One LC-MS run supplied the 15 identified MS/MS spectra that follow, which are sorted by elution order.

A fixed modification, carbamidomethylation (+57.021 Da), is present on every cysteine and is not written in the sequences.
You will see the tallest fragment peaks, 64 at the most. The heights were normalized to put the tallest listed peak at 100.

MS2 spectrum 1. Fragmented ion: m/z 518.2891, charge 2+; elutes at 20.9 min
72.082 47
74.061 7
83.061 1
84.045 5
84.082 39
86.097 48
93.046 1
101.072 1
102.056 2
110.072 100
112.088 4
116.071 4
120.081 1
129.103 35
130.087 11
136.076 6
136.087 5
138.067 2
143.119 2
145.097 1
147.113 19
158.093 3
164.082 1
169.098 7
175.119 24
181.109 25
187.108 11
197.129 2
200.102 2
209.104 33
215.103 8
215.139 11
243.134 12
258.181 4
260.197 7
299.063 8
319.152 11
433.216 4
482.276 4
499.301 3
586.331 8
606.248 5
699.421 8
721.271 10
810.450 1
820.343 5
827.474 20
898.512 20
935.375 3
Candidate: HAQLSPVQR
Chance of being right: 0.99
Next best: -
Precursor error: +1.5 ppm
Explained intensity: 62%
Bonds covered: 6 of 8
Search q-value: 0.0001
Peaks accounted for:
72.082 47 immonium V
74.061 7 none
83.061 1 none
84.045 5 immonium Q-NH3
84.082 39 none
86.097 48 immonium L/I
93.046 1 none
101.072 1 immonium Q
102.056 2 none
110.072 100 immonium H
112.088 4 immonium R-NH3
116.071 4 none
120.081 1 none
129.103 35 none
130.087 11 none
136.076 6 none
136.087 5 none
138.067 2 none
143.119 2 none
145.097 1 none
147.113 19 none
158.093 3 y1-NH3
164.082 1 none
169.098 7 none
175.119 24 y1
181.109 25 a2
187.108 11 none
197.129 2 internal-PV
200.102 2 internal-AQ
209.104 33 b2
215.103 8 none
215.139 11 none
243.134 12 none
258.181 4 none
260.197 7 none
299.063 8 none
319.152 11 b3-H2O
433.216 4 b4-NH3
482.276 4 y4-NH3
499.301 3 y4
586.331 8 y5
606.248 5 none
699.421 8 y6
721.271 10 none
810.450 1 y7-NH3
820.343 5 none
827.474 20 y7
898.512 20 y8
935.375 3 none

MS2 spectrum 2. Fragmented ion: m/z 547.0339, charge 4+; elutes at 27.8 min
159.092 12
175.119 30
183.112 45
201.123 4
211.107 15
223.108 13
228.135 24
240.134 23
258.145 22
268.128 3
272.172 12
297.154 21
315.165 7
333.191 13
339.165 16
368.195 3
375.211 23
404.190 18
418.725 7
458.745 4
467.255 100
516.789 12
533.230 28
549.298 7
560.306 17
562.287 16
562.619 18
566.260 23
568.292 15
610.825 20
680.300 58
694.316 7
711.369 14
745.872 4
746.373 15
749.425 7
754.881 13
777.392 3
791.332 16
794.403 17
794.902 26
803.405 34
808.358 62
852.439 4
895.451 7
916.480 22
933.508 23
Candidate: LNSAPPPSSNTSVPSPSHRPR
Chance of being right: 0.99
Next best: -
Precursor error: +1.3 ppm
Explained intensity: 54%
Bonds covered: 14 of 20
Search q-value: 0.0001
Peaks accounted for:
159.092 12 none
175.119 30 y1
183.112 45 none
201.123 4 none
211.107 15 b2-NH3
223.108 13 none
228.135 24 b2
240.134 23 none
258.145 22 none
268.128 3 none
272.172 12 y2
297.154 21 b3-H2O
315.165 7 b3
333.191 13 none
339.165 16 none
368.195 3 b4-H2O
375.211 23 y6++
404.190 18 none
418.725 7 y7++
458.745 4 y8-NH3++
467.255 100 y8++
516.789 12 y9++
533.230 28 none
549.298 7 none
560.306 17 y10++
562.287 16 none
562.619 18 none
566.260 23 none
568.292 15 y16+++
610.825 20 y11++
680.300 58 none
694.316 7 none
711.369 14 y13++
745.872 4 y14-H2O++
746.373 15 b8-H2O
749.425 7 y6
754.881 13 y14++
777.392 3 none
791.332 16 none
794.403 17 y15-H2O++
794.902 26 y15-NH3++
803.405 34 y15++
808.358 62 none
852.439 4 none
895.451 7 none
916.480 22 y8-NH3
933.508 23 y8

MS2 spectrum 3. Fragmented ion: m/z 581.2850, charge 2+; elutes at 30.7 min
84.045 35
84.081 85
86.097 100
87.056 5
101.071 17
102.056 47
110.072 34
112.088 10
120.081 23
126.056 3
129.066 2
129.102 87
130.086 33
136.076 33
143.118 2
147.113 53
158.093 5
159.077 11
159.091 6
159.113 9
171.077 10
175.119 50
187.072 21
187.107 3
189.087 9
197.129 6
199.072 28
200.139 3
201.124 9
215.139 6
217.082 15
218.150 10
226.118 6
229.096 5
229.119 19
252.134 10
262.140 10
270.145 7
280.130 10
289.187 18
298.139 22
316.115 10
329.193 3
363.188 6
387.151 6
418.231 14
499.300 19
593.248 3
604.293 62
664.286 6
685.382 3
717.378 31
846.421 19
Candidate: ESVEIGEEAAK
Chance of being right: 0.99
Next best: -
Precursor error: -0.6 ppm
Explained intensity: 72%
Bonds covered: 8 of 10
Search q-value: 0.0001
Peaks accounted for:
84.045 35 immonium E-H2O
84.081 85 immonium K-NH3
86.097 100 immonium L/I
87.056 5 none
101.071 17 none
102.056 47 a1
110.072 34 none
112.088 10 none
120.081 23 none
126.056 3 none
129.066 2 none
129.102 87 y1-H2O
130.086 33 y1-NH3
136.076 33 none
143.118 2 none
147.113 53 y1
158.093 5 none
159.077 11 internal-GE-CO
159.091 6 none
159.113 9 internal-SV-CO
171.077 10 none
175.119 50 none
187.072 21 internal-GE
187.107 3 internal-SV
189.087 9 a2
197.129 6 none
199.072 28 b2-H2O
200.139 3 y2-H2O
201.124 9 y2-NH3
215.139 6 none
217.082 15 b2
218.150 10 y2
226.118 6 none
229.096 5 none
229.119 19 internal-VE
252.134 10 none
262.140 10 none
270.145 7 none
280.130 10 none
289.187 18 y3
298.139 22 b3-H2O
316.115 10 internal-GEE
329.193 3 none
363.188 6 none
387.151 6 internal-GEEA
418.231 14 y4
499.300 19 none
593.248 3 none
604.293 62 y6
664.286 6 none
685.382 3 none
717.378 31 y7
846.421 19 y8

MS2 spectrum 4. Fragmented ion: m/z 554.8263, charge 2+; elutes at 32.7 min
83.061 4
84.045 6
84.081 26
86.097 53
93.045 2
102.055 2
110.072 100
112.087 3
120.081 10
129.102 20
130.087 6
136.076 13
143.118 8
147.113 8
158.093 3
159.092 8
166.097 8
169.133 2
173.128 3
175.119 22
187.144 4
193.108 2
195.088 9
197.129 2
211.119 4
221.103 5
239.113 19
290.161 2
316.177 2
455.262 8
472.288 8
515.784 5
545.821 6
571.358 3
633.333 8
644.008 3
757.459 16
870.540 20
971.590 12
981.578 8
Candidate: HTISVVPVTR
Chance of being right: 0.99
Next best: -
Precursor error: -1.8 ppm
Explained intensity: 63%
Bonds covered: 6 of 9
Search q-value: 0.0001
Peaks accounted for:
83.061 4 none
84.045 6 none
84.081 26 none
86.097 53 immonium L/I
93.045 2 none
102.055 2 none
110.072 100 immonium H
112.087 3 immonium R-NH3
120.081 10 none
129.102 20 none
130.087 6 none
136.076 13 none
143.118 8 none
147.113 8 none
158.093 3 y1-NH3
159.092 8 none
166.097 8 none
169.133 2 internal-VP-CO
173.128 3 none
175.119 22 y1
187.144 4 none
193.108 2 none
195.088 9 none
197.129 2 internal-VP
211.119 4 a2
221.103 5 b2-H2O
239.113 19 b2
290.161 2 none
316.177 2 none
455.262 8 y4-NH3
472.288 8 y4
515.784 5 none
545.821 6 precursor-H2O++
571.358 3 y5
633.333 8 none
644.008 3 none
757.459 16 y7
870.540 20 y8
971.590 12 y9
981.578 8 none

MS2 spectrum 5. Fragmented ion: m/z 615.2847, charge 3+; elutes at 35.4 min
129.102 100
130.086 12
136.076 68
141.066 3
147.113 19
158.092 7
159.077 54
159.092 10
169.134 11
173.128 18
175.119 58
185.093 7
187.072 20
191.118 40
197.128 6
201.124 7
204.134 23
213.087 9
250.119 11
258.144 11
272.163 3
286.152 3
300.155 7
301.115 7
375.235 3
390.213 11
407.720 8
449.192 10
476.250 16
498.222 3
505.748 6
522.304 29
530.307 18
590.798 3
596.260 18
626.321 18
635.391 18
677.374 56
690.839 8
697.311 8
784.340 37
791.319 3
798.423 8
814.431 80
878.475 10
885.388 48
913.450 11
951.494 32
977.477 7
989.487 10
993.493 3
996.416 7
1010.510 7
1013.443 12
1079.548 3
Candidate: DANYEATQHHFQNLR
Chance of being right: 0.99
Next best: -
Precursor error: -4.1 ppm
Explained intensity: 44%
Bonds covered: 11 of 14
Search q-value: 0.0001
Peaks accounted for:
129.102 100 none
130.086 12 none
136.076 68 immonium Y
141.066 3 none
147.113 19 none
158.092 7 y1-NH3
159.077 54 a2
159.092 10 none
169.134 11 none
173.128 18 none
175.119 58 y1
185.093 7 none
187.072 20 b2
191.118 40 none
197.128 6 none
201.124 7 none
204.134 23 none
213.087 9 none
250.119 11 none
258.144 11 none
272.163 3 none
286.152 3 none
300.155 7 none
301.115 7 b3
375.235 3 none
390.213 11 none
407.720 8 y6++
449.192 10 none
476.250 16 y7++
498.222 3 none
505.748 6 none
522.304 29 none
530.307 18 y4
590.798 3 y9++
596.260 18 none
626.321 18 y10++
635.391 18 none
677.374 56 y5
690.839 8 y11++
697.311 8 none
784.340 37 none
791.319 3 none
798.423 8 none
814.431 80 y6
878.475 10 none
885.388 48 none
913.450 11 none
951.494 32 y7
977.477 7 none
989.487 10 none
993.493 3 none
996.416 7 none
1010.510 7 none
1013.443 12 none
1079.548 3 y8
Further peaks fit a co-eluting peptide: AFQTSTFCNR [z=2] - 449.192 = y3 | 596.260 = y4 | 697.311 = y5 | 784.340 = y6 | 885.388 = y7 | 1013.443 = y8

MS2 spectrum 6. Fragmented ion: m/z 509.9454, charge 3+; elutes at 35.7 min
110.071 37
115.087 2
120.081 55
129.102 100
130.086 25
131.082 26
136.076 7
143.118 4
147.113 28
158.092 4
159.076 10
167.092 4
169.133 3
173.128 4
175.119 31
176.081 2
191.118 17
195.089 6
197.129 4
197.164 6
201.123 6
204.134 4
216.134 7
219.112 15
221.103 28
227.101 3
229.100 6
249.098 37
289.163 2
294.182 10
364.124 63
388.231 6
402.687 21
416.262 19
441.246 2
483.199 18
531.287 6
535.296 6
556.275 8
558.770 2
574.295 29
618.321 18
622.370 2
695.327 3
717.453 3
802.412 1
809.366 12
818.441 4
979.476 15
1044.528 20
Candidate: KIIGHGINCFVNR
Chance of being right: 0.99
Next best: -
Precursor error: +0.2 ppm
Explained intensity: 23%
Bonds covered: 8 of 12
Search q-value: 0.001
Peaks accounted for:
110.071 37 immonium H
115.087 2 none
120.081 55 immonium F
129.102 100 none
130.086 25 none
131.082 26 none
136.076 7 none
143.118 4 none
147.113 28 none
158.092 4 y1-NH3
159.076 10 none
167.092 4 none
169.133 3 b3-H2O++
173.128 4 none
175.119 31 y1
176.081 2 none
191.118 17 none
195.089 6 none
197.129 4 none
197.164 6 none
201.123 6 none
204.134 4 none
216.134 7 none
219.112 15 none
221.103 28 none
227.101 3 none
229.100 6 none
249.098 37 none
289.163 2 y2
294.182 10 none
364.124 63 none
388.231 6 y3
402.687 21 none
416.262 19 none
441.246 2 none
483.199 18 none
531.287 6 none
535.296 6 y4
556.275 8 none
558.770 2 y9++
574.295 29 none
618.321 18 none
622.370 2 none
695.327 3 y5
717.453 3 none
802.412 1 none
809.366 12 y6
818.441 4 none
979.476 15 y8
1044.528 20 none

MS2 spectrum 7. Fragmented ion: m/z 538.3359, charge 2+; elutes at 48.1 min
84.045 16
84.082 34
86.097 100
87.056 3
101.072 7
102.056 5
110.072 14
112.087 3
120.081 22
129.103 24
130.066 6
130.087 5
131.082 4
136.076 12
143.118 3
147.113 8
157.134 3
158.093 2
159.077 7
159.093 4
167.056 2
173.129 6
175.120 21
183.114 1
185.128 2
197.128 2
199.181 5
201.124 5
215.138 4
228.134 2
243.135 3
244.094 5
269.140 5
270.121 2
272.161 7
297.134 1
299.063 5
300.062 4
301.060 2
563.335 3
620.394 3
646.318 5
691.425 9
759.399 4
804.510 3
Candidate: SALIAAVFRK
Chance of being right: 0.99
Next best: -
Precursor error: +2.1 ppm
Explained intensity: 60%
Bonds covered: 5 of 9
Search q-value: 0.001
Peaks accounted for:
84.045 16 none
84.082 34 immonium K-NH3
86.097 100 immonium L/I
87.056 3 none
101.072 7 none
102.056 5 none
110.072 14 none
112.087 3 immonium R-NH3
120.081 22 immonium F
129.103 24 y1-H2O
130.066 6 none
130.087 5 y1-NH3
131.082 4 a2
136.076 12 none
143.118 3 none
147.113 8 y1
157.134 3 internal-AL-CO
158.093 2 none
159.077 7 b2
159.093 4 none
167.056 2 none
173.129 6 none
175.120 21 none
183.114 1 none
185.128 2 internal-AL
197.128 2 none
199.181 5 none
201.124 5 none
215.138 4 none
228.134 2 none
243.135 3 none
244.094 5 none
269.140 5 none
270.121 2 none
272.161 7 b3
297.134 1 none
299.063 5 none
300.062 4 none
301.060 2 none
563.335 3 none
620.394 3 y5
646.318 5 none
691.425 9 y6
759.399 4 none
804.510 3 y7

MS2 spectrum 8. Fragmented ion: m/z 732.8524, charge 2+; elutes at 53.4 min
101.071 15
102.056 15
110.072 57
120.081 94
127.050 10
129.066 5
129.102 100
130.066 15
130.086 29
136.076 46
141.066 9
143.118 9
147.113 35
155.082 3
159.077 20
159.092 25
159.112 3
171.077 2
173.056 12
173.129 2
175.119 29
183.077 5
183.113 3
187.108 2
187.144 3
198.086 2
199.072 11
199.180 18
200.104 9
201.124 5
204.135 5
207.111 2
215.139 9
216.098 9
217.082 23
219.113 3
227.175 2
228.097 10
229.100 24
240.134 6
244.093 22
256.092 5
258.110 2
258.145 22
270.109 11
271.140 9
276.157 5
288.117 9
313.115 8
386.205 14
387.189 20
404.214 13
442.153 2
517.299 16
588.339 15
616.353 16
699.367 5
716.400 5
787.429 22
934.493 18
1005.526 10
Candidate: GDASEAFAQALQEK
Chance of being right: 0.99
Next best: -
Precursor error: +0.7 ppm
Explained intensity: 66%
Bonds covered: 11 of 13
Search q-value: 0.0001
Peaks accounted for:
101.071 15 immonium Q
102.056 15 immonium E
110.072 57 none
120.081 94 immonium F
127.050 10 none
129.066 5 none
129.102 100 y1-H2O
130.066 15 none
130.086 29 y1-NH3
136.076 46 none
141.066 9 internal-AS-H2O
143.118 9 none
147.113 35 y1
155.082 3 none
159.077 20 internal-AS
159.092 25 none
159.112 3 none
171.077 2 none
173.056 12 b2
173.129 2 none
175.119 29 none
183.077 5 none
183.113 3 none
187.108 2 none
187.144 3 none
198.086 2 none
199.072 11 internal-SE-H2O
199.180 18 none
200.104 9 internal-AQ
201.124 5 none
204.135 5 none
207.111 2 none
215.139 9 none
216.098 9 a3
217.082 23 internal-SE
219.113 3 internal-AF
227.175 2 none
228.097 10 none
229.100 24 none
240.134 6 none
244.093 22 b3
256.092 5 none
258.110 2 internal-QE
258.145 22 y2-H2O
270.109 11 internal-ASE-H2O
271.140 9 internal-AQA
276.157 5 y2
288.117 9 internal-ASE
313.115 8 b4-H2O
386.205 14 y3-H2O
387.189 20 y3-NH3
404.214 13 y3
442.153 2 b5-H2O
517.299 16 y4
588.339 15 y5
616.353 16 none
699.367 5 y6-NH3
716.400 5 y6
787.429 22 y7
934.493 18 y8
1005.526 10 y9

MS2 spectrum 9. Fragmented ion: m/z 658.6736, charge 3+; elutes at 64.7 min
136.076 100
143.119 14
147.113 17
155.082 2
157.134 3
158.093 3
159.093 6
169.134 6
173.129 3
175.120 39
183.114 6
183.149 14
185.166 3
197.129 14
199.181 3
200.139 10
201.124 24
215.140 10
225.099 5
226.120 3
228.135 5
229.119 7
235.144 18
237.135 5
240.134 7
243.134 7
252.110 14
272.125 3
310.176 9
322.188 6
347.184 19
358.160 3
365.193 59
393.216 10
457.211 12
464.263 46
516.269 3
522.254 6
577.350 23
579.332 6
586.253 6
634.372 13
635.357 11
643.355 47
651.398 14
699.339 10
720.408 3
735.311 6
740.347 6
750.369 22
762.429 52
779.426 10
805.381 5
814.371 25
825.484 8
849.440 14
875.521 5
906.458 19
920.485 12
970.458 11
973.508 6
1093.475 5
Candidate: NLHVLGQIEGVDLEM(+15.99)YK
Chance of being right: 0.99
Next best: -
Precursor error: +3.1 ppm
Explained intensity: 64%
Bonds covered: 14 of 16
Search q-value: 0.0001
Peaks accounted for:
136.076 100 immonium Y
143.119 14 none
147.113 17 y1
155.082 2 none
157.134 3 none
158.093 3 none
159.093 6 none
169.134 6 none
173.129 3 none
175.120 39 none
183.114 6 none
183.149 14 none
185.166 3 none
197.129 14 none
199.181 3 none
200.139 10 a2
201.124 24 internal-DL-CO
215.140 10 internal-IE-CO
225.099 5 none
226.120 3 none
228.135 5 b2
229.119 7 internal-DL
235.144 18 none
237.135 5 internal-HV
240.134 7 none
243.134 7 internal-IE
252.110 14 none
272.125 3 internal-GVD
310.176 9 y2
322.188 6 none
347.184 19 b3-H2O
358.160 3 internal-DLE
365.193 59 b3
393.216 10 y3-CH4SO
457.211 12 y3
464.263 46 b4
516.269 3 none
522.254 6 y4-CH4SO
577.350 23 b5
579.332 6 none
586.253 6 y4
634.372 13 b6
635.357 11 none
643.355 47 none
651.398 14 none
699.339 10 y5
720.408 3 none
735.311 6 none
740.347 6 none
750.369 22 y6-CH4SO
762.429 52 b7
779.426 10 none
805.381 5 none
814.371 25 y6
825.484 8 none
849.440 14 y7-CH4SO
875.521 5 b8
906.458 19 y8-CH4SO
920.485 12 none
970.458 11 y8
973.508 6 none
1093.475 5 none

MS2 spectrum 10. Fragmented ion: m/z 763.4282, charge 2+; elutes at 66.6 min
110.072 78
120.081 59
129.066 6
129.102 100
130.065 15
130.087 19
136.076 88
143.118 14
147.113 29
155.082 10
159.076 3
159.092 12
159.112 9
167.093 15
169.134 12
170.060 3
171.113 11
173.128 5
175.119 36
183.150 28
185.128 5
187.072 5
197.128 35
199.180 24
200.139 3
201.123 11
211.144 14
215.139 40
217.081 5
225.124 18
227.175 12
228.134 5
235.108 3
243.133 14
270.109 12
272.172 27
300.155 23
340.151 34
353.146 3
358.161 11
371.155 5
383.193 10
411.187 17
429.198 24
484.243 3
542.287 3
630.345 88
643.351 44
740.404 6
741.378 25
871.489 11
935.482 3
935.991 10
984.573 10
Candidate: EIDALLIQPGDTLK
Chance of being right: 0.99
Next best: -
Precursor error: +1.3 ppm
Explained intensity: 44%
Bonds covered: 7 of 13
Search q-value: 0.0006
Peaks accounted for:
110.072 78 none
120.081 59 none
129.066 6 none
129.102 100 y1-H2O
130.065 15 none
130.087 19 y1-NH3
136.076 88 none
143.118 14 none
147.113 29 y1
155.082 10 none
159.076 3 none
159.092 12 none
159.112 9 none
167.093 15 none
169.134 12 none
170.060 3 none
171.113 11 none
173.128 5 none
175.119 36 none
183.150 28 none
185.128 5 none
187.072 5 none
197.128 35 none
199.180 24 none
200.139 3 none
201.123 11 none
211.144 14 none
215.139 40 a2
217.081 5 none
225.124 18 b2-H2O
227.175 12 none
228.134 5 none
235.108 3 none
243.133 14 b2
270.109 12 internal-PGD
272.172 27 none
300.155 23 internal-IDA
340.151 34 b3-H2O
353.146 3 none
358.161 11 b3
371.155 5 internal-PGDT
383.193 10 none
411.187 17 b4-H2O
429.198 24 b4
484.243 3 internal-PGDTL
542.287 3 b5
630.345 88 y6
643.351 44 none
740.404 6 none
741.378 25 y7-NH3
871.489 11 y8
935.482 3 none
935.991 10 none
984.573 10 y9

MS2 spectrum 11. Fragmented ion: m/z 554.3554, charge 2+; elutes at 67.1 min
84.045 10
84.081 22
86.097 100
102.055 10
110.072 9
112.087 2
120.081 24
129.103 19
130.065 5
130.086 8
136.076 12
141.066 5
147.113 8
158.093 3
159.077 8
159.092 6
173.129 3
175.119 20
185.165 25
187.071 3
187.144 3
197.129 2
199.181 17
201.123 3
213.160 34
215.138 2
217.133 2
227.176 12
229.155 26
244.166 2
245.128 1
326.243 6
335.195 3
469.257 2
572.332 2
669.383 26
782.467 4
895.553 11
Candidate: IVLLPFLHR
Chance of being right: 0.99
Next best: -
Precursor error: -0.2 ppm
Explained intensity: 66%
Bonds covered: 5 of 8
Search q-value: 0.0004
Peaks accounted for:
84.045 10 none
84.081 22 none
86.097 100 immonium L/I
102.055 10 none
110.072 9 immonium H
112.087 2 immonium R-NH3
120.081 24 immonium F
129.103 19 none
130.065 5 none
130.086 8 none
136.076 12 none
141.066 5 none
147.113 8 none
158.093 3 y1-NH3
159.077 8 none
159.092 6 none
173.129 3 none
175.119 20 y1
185.165 25 a2
187.071 3 none
187.144 3 none
197.129 2 none
199.181 17 internal-LL-CO
201.123 3 none
213.160 34 b2
215.138 2 none
217.133 2 internal-PF-CO
227.176 12 internal-LL
229.155 26 none
244.166 2 none
245.128 1 internal-PF
326.243 6 b3
335.195 3 y5++
469.257 2 none
572.332 2 y4
669.383 26 y5
782.467 4 y6
895.553 11 y7

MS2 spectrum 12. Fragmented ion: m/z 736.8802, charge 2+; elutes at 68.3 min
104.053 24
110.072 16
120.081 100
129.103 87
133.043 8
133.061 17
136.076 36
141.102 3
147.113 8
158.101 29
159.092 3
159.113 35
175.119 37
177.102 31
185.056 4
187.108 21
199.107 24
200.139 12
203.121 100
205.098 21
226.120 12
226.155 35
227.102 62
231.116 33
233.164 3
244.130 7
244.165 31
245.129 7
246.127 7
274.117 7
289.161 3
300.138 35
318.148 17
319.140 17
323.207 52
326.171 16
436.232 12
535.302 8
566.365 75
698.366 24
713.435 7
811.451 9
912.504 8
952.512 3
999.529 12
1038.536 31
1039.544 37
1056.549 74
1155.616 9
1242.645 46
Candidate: MVSVGSTLYVFGGR
Chance of being right: 0.99
Next best: -
Precursor error: -2.4 ppm
Explained intensity: 59%
Bonds covered: 11 of 13
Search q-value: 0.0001
Peaks accounted for:
104.053 24 immonium M
110.072 16 none
120.081 100 immonium F
129.103 87 none
133.043 8 none
133.061 17 none
136.076 36 immonium Y
141.102 3 none
147.113 8 none
158.101 29 none
159.092 3 none
159.113 35 internal-VS-CO
175.119 37 y1
177.102 31 internal-FG-CO
185.056 4 none
187.108 21 internal-VS
199.107 24 none
200.139 12 none
203.121 100 a2
205.098 21 internal-FG
226.120 12 internal-SVG-H2O
226.155 35 none
227.102 62 none
231.116 33 b2
233.164 3 none
244.130 7 internal-SVG
244.165 31 none
245.129 7 none
246.127 7 none
274.117 7 none
289.161 3 y3
300.138 35 b3-H2O
318.148 17 b3
319.140 17 none
323.207 52 none
326.171 16 none
436.232 12 y4
535.302 8 y5
566.365 75 none
698.366 24 y6
713.435 7 none
811.451 9 y7
912.504 8 y8
952.512 3 none
999.529 12 y9
1038.536 31 y10-H2O
1039.544 37 y10-H2O iso1
1056.549 74 y10
1155.616 9 y11
1242.645 46 y12

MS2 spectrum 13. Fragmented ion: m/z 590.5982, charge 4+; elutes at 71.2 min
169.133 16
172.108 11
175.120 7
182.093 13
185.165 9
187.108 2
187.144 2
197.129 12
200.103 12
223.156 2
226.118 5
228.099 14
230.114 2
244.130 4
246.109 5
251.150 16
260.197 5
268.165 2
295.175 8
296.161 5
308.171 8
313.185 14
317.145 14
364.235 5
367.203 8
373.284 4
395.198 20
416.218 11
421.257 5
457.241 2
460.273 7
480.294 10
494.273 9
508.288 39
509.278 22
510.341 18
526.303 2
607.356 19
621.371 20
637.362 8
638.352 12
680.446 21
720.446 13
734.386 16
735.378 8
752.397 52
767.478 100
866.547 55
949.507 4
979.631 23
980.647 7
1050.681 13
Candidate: QAIVDKNPVVSSAALVSGLHLLK
Chance of being right: 0.90
Next best: -
Precursor error: +0.1 ppm
Explained intensity: 65%
Bonds covered: 9 of 22
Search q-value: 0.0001
Peaks accounted for:
169.133 16 internal-PV-CO
172.108 11 a2
175.120 7 none
182.093 13 b2-H2O
185.165 9 none
187.108 2 internal-VS
187.144 2 y3++
197.129 12 internal-PV
200.103 12 b2
223.156 2 internal-LH-CO
226.118 5 none
228.099 14 internal-SSA-H2O
230.114 2 internal-SAA
244.130 4 internal-DK
246.109 5 internal-SSA
251.150 16 internal-LH
260.197 5 y2
268.165 2 none
295.175 8 b3-H2O
296.161 5 b3-NH3
308.171 8 internal-GLH
313.185 14 b3
317.145 14 internal-SSAA
364.235 5 internal-LHL
367.203 8 none
373.284 4 y3
395.198 20 none
416.218 11 none
421.257 5 internal-GLHL
457.241 2 internal-VDKN
460.273 7 none
480.294 10 none
494.273 9 none
508.288 39 none
509.278 22 none
510.341 18 y4
526.303 2 none
607.356 19 none
621.371 20 none
637.362 8 b6-H2O
638.352 12 b6-NH3
680.446 21 y6
720.446 13 none
734.386 16 none
735.378 8 none
752.397 52 b7-NH3
767.478 100 y7
866.547 55 y8
949.507 4 none
979.631 23 y9
980.647 7 none
1050.681 13 none

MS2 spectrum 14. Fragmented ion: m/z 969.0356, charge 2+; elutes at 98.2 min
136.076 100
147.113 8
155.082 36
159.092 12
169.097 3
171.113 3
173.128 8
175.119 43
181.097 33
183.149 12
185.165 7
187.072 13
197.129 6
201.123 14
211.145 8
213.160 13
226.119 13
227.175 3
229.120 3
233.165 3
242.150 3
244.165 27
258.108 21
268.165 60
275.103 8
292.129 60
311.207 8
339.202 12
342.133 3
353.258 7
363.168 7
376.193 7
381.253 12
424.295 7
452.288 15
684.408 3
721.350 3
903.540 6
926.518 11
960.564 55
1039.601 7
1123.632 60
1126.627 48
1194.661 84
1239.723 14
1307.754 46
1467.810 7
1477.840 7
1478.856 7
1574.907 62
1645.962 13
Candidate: YQAPGLLAYGFLQNILR
Chance of being right: 0.99
Next best: -
Precursor error: -0.2 ppm
Explained intensity: 69%
Bonds covered: 9 of 16
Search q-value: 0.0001
Peaks accounted for:
136.076 100 immonium Y
147.113 8 none
155.082 36 internal-PG
159.092 12 none
169.097 3 internal-AP
171.113 3 internal-GL
173.128 8 none
175.119 43 y1
181.097 33 none
183.149 12 none
185.165 7 none
187.072 13 none
197.129 6 none
201.123 14 none
211.145 8 none
213.160 13 none
226.119 13 internal-APG
227.175 3 internal-LL
229.120 3 none
233.165 3 none
242.150 3 internal-LQ
244.165 27 none
258.108 21 none
268.165 60 internal-PGL
275.103 8 b2-NH3
292.129 60 b2
311.207 8 none
339.202 12 internal-APGL
342.133 3 none
353.258 7 none
363.168 7 b3
376.193 7 none
381.253 12 internal-PGLL
424.295 7 none
452.288 15 internal-PGLLA
684.408 3 none
721.350 3 none
903.540 6 y7
926.518 11 none
960.564 55 y8
1039.601 7 none
1123.632 60 y9
1126.627 48 none
1194.661 84 y10
1239.723 14 none
1307.754 46 y11
1467.810 7 none
1477.840 7 y13
1478.856 7 none
1574.907 62 y14
1645.962 13 y15

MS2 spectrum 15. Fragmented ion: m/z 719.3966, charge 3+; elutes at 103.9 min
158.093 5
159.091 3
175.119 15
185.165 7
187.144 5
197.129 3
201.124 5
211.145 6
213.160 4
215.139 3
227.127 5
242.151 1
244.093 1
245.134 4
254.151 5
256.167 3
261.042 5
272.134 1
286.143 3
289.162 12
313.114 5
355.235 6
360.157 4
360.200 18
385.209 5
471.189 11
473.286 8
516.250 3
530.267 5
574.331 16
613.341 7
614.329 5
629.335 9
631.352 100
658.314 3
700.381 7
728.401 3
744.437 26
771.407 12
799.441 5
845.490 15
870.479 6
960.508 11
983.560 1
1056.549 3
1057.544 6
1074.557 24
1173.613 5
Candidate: VGLDMLVAALVNDTIGTLAGGR
Chance of being right: 0.99
Next best: -
Precursor error: +0.4 ppm
Explained intensity: 81%
Bonds covered: 17 of 21
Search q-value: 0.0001
Peaks accounted for:
158.093 5 y1-NH3
159.091 3 none
175.119 15 y1
185.165 7 internal-LV-CO
187.144 5 internal-TI-CO
197.129 3 internal-TI-H2O
201.124 5 none
211.145 6 none
213.160 4 internal-LV
215.139 3 internal-TI
227.127 5 none
242.151 1 internal-VAA
244.093 1 none
245.134 4 internal-ML
254.151 5 none
256.167 3 internal-AAL
261.042 5 none
272.134 1 y3-NH3
286.143 3 internal-GLD
289.162 12 y3
313.114 5 none
355.235 6 internal-LVAA
360.157 4 internal-LDM
360.200 18 y4
385.209 5 b4
471.189 11 none
473.286 8 y5
516.250 3 b5
530.267 5 none
574.331 16 y6
613.341 7 y7-H2O
614.329 5 y7-NH3
629.335 9 b6
631.352 100 y7
658.314 3 none
700.381 7 none
728.401 3 b7
744.437 26 y8
771.407 12 none
799.441 5 b8
845.490 15 y9
870.479 6 b9
960.508 11 y10
983.560 1 b10
1056.549 3 y11-H2O
1057.544 6 none
1074.557 24 y11
1173.613 5 y12

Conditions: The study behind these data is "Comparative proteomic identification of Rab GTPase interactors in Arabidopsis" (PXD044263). The sample derives from Arabidopsis thaliana. Experimental condition: strain: Col-0; material: roots; treatment: naphthyl acetic acid; dose: 5 µM; time: 3 days after treatment (17 days growth); medium: 0.3x Murashige and Skoog, 1% sucrose, liquid; extract: anti-GFP co-immunoprecipitation of crosslinked microsomes. Protease for the digest: trypsin. Data were collected on Q Exactive.